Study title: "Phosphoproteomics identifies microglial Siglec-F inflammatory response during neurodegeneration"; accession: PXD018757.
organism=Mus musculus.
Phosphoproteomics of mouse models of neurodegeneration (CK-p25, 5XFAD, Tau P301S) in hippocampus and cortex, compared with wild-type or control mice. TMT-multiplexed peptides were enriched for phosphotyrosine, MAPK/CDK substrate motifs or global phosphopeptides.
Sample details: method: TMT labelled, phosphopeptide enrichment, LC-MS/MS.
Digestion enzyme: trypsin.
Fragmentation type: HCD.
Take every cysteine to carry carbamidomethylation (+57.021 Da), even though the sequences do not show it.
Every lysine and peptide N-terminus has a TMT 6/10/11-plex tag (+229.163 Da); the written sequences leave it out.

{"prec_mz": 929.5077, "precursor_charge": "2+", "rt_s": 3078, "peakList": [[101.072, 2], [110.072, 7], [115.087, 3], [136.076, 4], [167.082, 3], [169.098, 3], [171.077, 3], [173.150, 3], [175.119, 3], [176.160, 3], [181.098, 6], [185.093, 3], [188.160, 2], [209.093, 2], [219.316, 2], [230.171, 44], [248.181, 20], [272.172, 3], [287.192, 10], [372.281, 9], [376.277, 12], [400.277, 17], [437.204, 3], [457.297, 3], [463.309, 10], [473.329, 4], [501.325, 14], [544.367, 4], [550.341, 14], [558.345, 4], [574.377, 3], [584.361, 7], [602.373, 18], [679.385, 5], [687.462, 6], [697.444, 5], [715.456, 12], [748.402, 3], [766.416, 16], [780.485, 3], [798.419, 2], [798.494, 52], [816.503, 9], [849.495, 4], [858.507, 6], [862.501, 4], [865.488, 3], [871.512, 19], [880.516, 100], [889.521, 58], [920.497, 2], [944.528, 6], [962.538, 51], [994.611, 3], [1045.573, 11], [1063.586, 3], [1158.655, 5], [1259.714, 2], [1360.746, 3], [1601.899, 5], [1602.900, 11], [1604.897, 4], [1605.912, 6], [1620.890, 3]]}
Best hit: GLTTLT(ph)PVSESSK
ID confidence: 99%
Close rivals: none
Modified residues: phosphorylation on T6 | Mass error: +5.7 ppm | Species: Mus musculus
Fragment ions: y_1 (376.277), y_2 (463.309), y_3 (550.341), y_4 (679.385), y_5 (766.416), y_6 (865.488), y_7 (962.538), b_1 (287.192), b_2 (400.277), b_3 (501.325), b_4 (602.373), b_5 (715.456), y_5-H2O (748.402), y_7-H2O (944.528), y_8-H3PO4 (1045.573), y_9-H3PO4 (1158.655), y_10-H3PO4 (1259.714), y_11-H3PO4 (1360.746), b_4-H2O (584.361), b_5-H2O (697.444), b_6-H3PO4 (798.494), b_8-H3PO4 (994.611), a_2 (372.281), a_3 (473.329), a_4 (574.377), a_5 (687.462), precursor-H3PO4(2+) (880.516), precursor-H2O(2+) (920.497), cleaved tag (230.171)